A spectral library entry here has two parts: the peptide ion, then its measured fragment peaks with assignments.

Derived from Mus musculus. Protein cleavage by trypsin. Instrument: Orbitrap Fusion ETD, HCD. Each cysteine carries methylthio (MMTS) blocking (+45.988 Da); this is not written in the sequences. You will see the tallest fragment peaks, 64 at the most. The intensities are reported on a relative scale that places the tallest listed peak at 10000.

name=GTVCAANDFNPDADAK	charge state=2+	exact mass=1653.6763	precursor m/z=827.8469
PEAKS
120.081 -> 1064 [imm F]
129.102 -> 2325 [y1-H2O+]
136.076 -> 1392
147.113 -> 1274 [y1+]
173.576 -> 3746
175.119 -> 2620
185.165 -> 1035
201.124 -> 1034 [y2-NH3+]
213.160 -> 939
218.151 -> 1927 [y2+]
228.136 -> 885
240.136 -> 4176 [b3-H2O+]
242.151 -> 1310
244.094 -> 998
258.145 -> 1270 [b3+]
288.205 -> 965
341.221 -> 1198
342.205 -> 1959
357.179 -> 891
361.102 -> 1069
370.249 -> 1124
371.233 -> 913
387.275 -> 2585
388.263 -> 1709
399.154 -> 1845 [int. PDAD]
404.219 -> 2200 [y4+]
438.275 -> 1175
441.274 -> 2553
442.199 -> 993
456.284 -> 1414
460.175 -> 1466 [b5-H2O+]
471.221 -> 1475
474.333 -> 1201
513.197 -> 1026
519.248 -> 1053 [y5+]
529.266 -> 1392
531.212 -> 1017 [b6-H2O+]
551.358 -> 1634
569.358 -> 3621
584.312 -> 1249
598.290 -> 1373 [y6-H2O+]
599.357 -> 2606
600.365 -> 3355
616.301 -> 10000 [y6+]
644.439 -> 974
682.432 -> 1437
686.380 -> 1654
730.344 -> 3252 [y7+]
756.371 -> 1059
785.452 -> 1171
810.415 -> 1252
811.444 -> 2259
812.426 -> 2116
869.453 -> 1707
871.508 -> 902
877.416 -> 3254 [y8+]
982.541 -> 1542
992.445 -> 2785 [y9+]
1089.470 -> 893 [y10-NH3+]
1097.565 -> 1572
1106.493 -> 4426 [y10+]
1177.529 -> 4358 [y11+]
1248.571 -> 2787 [y12+]
1397.575 -> 1725 [y13+]
$$$$
P(correct): 99%

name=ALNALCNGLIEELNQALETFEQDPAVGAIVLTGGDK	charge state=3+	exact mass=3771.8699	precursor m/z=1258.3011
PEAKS
120.080 -> 768 [imm F]
169.096 -> 793 [int. PA]
173.583 -> 2117
185.128 -> 657 [b2+]
243.109 -> 612 [int. NQ]
246.156 -> 537
249.123 -> 535 [int. TF]
268.166 -> 505 [int. PAV]
277.118 -> 523 [int. FE]
299.171 -> 1863 [b3+]
341.218 -> 730 [int. VGAI]
355.125 -> 486
370.209 -> 2086 [b4+]
376.183 -> 2759 [y4+]
396.224 -> 654 [int. PAVGA]
438.272 -> 930
455.299 -> 556 [a5+]
477.231 -> 3296 [y5+]
483.293 -> 1108 [b5+]
509.309 -> 712 [int. PAVGAI]
511.250 -> 516
520.206 -> 507 [int. FEQD]
556.277 -> 494
590.316 -> 4243 [y6+]
599.345 -> 803 [y13++]
608.380 -> 816
621.256 -> 574
689.383 -> 3838 [y7+]
723.404 -> 528
786.335 -> 1274 [b8-NH3+]
798.404 -> 828
802.465 -> 1359 [y8+]
803.349 -> 674 [b8+]
804.364 -> 551
871.416 -> 490
873.505 -> 1056 [y9+]
882.405 -> 682
888.431 -> 562
898.438 -> 501 [b9-H2O+]
899.418 -> 1726 [b9-NH3+]
916.437 -> 1600 [b9+]
918.423 -> 724
930.527 -> 7500 [y10+]
999.558 -> 837
1011.507 -> 651 [b10-H2O+]
1012.509 -> 909
1013.496 -> 729
1029.562 -> 2556
1056.582 -> 1880
1100.631 -> 701 [y12+]
1141.555 -> 586
1157.562 -> 581
1158.564 -> 910 [b11+]
1197.687 -> 10000 [y13+]
1226.684 -> 861
1287.612 -> 826 [b12+]
1312.714 -> 3567 [y14+]
1355.720 -> 606
1356.729 -> 614
1423.752 -> 837 [y15-NH3+]
1440.768 -> 1415 [y15+]
1569.820 -> 1383 [y16+]
1716.889 -> 669 [y17+]
1817.932 -> 535 [y18+]
$$$$
P(correct): 99%